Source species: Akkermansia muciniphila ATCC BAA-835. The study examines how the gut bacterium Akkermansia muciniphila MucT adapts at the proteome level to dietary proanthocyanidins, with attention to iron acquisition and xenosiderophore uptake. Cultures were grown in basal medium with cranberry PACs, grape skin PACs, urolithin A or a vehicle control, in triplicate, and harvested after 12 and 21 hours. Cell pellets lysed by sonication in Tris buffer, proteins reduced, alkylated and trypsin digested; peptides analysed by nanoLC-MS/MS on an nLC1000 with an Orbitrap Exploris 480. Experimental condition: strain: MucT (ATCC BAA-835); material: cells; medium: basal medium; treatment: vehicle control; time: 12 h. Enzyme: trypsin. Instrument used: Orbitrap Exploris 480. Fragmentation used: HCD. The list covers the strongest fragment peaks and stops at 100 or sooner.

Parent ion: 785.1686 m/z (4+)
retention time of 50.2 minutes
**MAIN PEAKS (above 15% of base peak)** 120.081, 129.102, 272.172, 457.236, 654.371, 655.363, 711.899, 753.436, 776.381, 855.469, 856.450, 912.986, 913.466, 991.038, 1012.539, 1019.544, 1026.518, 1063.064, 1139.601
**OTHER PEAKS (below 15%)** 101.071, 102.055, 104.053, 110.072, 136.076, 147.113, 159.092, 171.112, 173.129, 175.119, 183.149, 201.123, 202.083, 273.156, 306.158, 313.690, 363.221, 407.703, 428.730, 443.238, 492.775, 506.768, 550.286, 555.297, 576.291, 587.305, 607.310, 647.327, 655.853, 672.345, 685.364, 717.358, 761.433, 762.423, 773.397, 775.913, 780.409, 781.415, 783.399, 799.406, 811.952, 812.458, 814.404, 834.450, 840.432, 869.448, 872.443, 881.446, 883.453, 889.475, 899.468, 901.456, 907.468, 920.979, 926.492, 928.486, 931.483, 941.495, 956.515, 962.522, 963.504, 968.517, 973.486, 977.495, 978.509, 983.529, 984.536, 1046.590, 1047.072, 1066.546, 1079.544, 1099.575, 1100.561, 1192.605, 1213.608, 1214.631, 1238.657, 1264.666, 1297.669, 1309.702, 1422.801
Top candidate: VGDRQVVCGVSGGVDSTVLAVLLHEAGVNMR
Confidence: 0.90
Modified residues: none
Theoretical neutral mass: 3136.6121 Da
Precursor error: +10.6 ppm
Backbone bonds with an ion: 20 of 30
Protein: GMP synthase (glutamine-hydrolyzing) (CXU09_06680, A0AAP8NLU6)
Organism: Akkermansia muciniphila
Precursor neutral mass: 3136.645 Da
Order taken from the database: V1-V6, C8-V10, L23-H24, G27-N29
Fragment matches: 101.071 is imm. Q | 102.055 is imm. E | 104.053 is imm. M | 110.072 is imm. H | 129.102 is a2 | 175.119 is y1 | 202.083 is internal SGG | 306.158 is y2 | 576.291 is y5 | 647.327 is y6 | 655.363 is b6 | 711.899 is y13++ | 761.433 is y14++ | 776.381 is y7 | 811.952 is y15++ | 812.458 is y15++ iso1 | 855.469 is y16++ | 912.986 is y17++ | 941.495 is b20-H2O++ | 962.522 is y18++ | 991.038 is y19++ | 1019.544 is y20++ | 1026.518 is y9 | 1063.064 is y21++ | 1100.561 is b11 | 1139.601 is y10 | 1192.605 is y24++ | 1238.657 is y11 | 1309.702 is y12 | 1422.801 is y13